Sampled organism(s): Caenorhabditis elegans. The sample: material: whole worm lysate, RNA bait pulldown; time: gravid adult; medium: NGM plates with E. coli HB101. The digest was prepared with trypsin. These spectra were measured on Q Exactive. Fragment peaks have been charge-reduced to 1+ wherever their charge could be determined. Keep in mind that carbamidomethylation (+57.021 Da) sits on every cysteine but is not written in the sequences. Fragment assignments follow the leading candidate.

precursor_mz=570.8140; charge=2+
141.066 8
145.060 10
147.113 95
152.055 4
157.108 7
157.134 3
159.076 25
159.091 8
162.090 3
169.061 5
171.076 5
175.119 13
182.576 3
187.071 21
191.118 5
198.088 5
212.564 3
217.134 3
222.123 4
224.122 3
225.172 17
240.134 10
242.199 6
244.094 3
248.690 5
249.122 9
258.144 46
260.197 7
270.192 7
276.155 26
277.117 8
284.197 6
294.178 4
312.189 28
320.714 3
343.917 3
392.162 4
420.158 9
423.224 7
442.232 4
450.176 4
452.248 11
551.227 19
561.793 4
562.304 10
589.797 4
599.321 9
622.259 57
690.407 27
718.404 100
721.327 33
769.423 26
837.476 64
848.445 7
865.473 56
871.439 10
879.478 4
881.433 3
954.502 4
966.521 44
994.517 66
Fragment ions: y1+ +K at 147.113, y2+ +E at 276.155, y3+ +F at 423.224, y7+ at 871.439, b2+ +RI at 270.192, b6+ at 718.404, b7+ +F at 865.473, b8+ +E at 994.517, y2-H2O+ at 258.144, b7-NH3+ at 848.445, a2+ at 242.199, a6+ at 690.407, a7+ at 837.476, a8+ at 966.521, precursor-NH3++ at 562.304, int FE-CO at 249.122, int FE at 277.117
Call: RIPFGFFEK, probability 0.98
Share of listed intensity explained: 58%
Cleavages seen: 4 of 8
Precursor neutral mass: 1139.613 Da